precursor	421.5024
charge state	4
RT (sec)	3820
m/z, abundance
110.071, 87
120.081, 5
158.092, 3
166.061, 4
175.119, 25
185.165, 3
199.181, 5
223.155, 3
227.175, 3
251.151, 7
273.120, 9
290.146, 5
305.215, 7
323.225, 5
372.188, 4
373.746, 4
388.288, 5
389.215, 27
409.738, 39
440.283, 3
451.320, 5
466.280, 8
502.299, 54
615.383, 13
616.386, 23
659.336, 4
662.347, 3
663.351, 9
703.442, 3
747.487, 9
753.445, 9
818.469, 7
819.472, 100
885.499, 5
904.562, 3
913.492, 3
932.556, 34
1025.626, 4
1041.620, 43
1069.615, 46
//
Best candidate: (+304.21)-RIEDIHLLVDR (confidence 99%)
Modified residues: a TMTpro tag on the N-terminus | Intensity explained: 48% | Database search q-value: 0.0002 | Protein match: Autotaxin (Enpp2, Q64610) | Protein positions: 439-449
Assignments:
m/z 110.071: Imm-H
m/z 158.092: y1-NH3
m/z 175.119: y1
m/z 199.181: int LL-CO
m/z 223.155: int IH-CO
m/z 227.175: int LL
m/z 251.151: int IH
m/z 273.120: y2-NH3
m/z 290.146: y2
m/z 305.215: whole tag
m/z 372.188: y3-NH3
m/z 389.215: y3
m/z 409.738: b4 2+
m/z 466.280: b5 2+
m/z 502.299: y4
m/z 615.383: y5
m/z 703.442: b3
m/z 818.469: b4

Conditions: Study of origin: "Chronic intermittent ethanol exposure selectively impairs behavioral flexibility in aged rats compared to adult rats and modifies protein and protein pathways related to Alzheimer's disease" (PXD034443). Sampled organism(s): Rattus norvegicus. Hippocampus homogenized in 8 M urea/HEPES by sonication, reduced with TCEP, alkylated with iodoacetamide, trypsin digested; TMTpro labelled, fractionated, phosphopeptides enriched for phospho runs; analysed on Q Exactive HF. Sample details: material: hippocampus; time: young adult (8 weeks old at start); tmt mix: ethanol gavage and water gavage rats; fraction: 2. The peptides come from proteins digested with trypsin. Instrument: Q Exactive HF.